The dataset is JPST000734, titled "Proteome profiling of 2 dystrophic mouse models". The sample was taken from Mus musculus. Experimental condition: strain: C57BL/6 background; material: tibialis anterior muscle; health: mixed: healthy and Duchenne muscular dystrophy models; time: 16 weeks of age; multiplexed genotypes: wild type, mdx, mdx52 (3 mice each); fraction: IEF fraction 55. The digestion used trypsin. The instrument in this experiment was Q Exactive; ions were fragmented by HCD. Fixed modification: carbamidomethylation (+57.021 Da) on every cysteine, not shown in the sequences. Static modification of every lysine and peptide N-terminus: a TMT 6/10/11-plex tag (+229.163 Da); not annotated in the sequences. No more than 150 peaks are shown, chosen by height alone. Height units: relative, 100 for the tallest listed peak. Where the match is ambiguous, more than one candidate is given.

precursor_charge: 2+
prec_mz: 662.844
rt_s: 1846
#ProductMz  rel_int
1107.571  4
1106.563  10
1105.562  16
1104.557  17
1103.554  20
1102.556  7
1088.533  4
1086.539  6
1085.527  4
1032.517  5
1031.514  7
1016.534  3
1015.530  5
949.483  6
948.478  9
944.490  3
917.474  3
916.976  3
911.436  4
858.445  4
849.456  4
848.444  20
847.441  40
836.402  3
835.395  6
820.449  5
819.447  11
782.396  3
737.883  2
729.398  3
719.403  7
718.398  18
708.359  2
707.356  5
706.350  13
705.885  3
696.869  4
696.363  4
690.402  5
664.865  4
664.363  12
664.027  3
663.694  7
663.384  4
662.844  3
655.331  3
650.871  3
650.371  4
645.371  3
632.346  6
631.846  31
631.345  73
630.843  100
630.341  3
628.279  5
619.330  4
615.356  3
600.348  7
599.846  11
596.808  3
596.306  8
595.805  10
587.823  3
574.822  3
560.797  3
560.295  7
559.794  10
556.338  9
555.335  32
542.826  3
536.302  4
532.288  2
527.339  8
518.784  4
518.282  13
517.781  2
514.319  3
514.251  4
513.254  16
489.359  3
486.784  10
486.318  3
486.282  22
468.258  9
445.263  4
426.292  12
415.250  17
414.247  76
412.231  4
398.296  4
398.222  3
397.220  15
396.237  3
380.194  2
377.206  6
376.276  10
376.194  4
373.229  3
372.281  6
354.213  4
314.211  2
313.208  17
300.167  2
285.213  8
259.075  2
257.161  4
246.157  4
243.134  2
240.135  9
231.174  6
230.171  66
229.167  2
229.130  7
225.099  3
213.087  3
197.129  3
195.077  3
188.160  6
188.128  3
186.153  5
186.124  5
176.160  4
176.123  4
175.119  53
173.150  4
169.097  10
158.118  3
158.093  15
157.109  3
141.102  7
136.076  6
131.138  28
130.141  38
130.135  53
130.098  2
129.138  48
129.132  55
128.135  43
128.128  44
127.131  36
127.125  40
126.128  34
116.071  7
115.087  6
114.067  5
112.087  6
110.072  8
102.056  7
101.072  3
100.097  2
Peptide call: M(ox)LEYEPAAR (secure, 99%)
Formula: C55[13C]4H94N13[15N]O18S | Monoisotopic mass: 1323.6696 Da | Matched intensity: 68% | Backbone bonds with an ion: 7 of 8 | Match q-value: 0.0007 | Source protein: Dual specificity tyrosine-phosphorylation-regulated kinase 1B (Dyrk1b, Q9Z188) | Protein positions: 411-419 | Residues the ladder does not order: P6-A7
Fragment assignments: 630.843 prec-CH4SO²⁺, 414.247 y4, 631.345 prec-CH4SO²⁺ isotope, 230.171 intact tag, 129.132 reporter ion, 130.135 reporter ion, 175.119 y1, 129.138 reporter ion, 128.128 reporter ion, 128.135 reporter ion, 847.441 b5-CH4SO, 127.125 reporter ion, 130.141 reporter ion, 127.131 reporter ion, 126.128 reporter ion, 555.335 b3-CH4SO, 631.846 prec-CH4SO²⁺ 2nd isotope, 131.138 reporter ion, 848.444 b5-CH4SO isotope, 718.398 b4-CH4SO, 415.250 y4 isotope, 397.220 y4-NH3, 158.093 y1-NH3, 706.350 y6, 426.292 b2-CH4SO, 240.135 internal-PAA, 948.478 y8, 556.338 b3-CH4SO isotope, 102.056 Imm-E, 719.403 b4-CH4SO isotope, 229.130 y2-NH3, 112.087 Imm-R-NH3, 632.346 prec-CH4SO²⁺ 3rd isotope, 231.174 intact tag isotope, 835.395 y7, 136.076 Imm-Y, 949.483 y8 isotope, 377.206 b1, 1015.530 b7-CH4SO, 707.356 y6 isotope, 619.330 b3, 911.436 b5, 246.157 y2, 176.123 y1 isotope, 396.237 y4-H2O, 398.222 y4-NH3 isotope, 1016.534 b7-CH4SO isotope, 836.402 y7 isotope, 944.490 b6-CH4SO, 662.844 prec²⁺, 782.396 b4, 157.109 y1-H2O, 300.167 y3-NH3, 708.359 y6 2nd isotope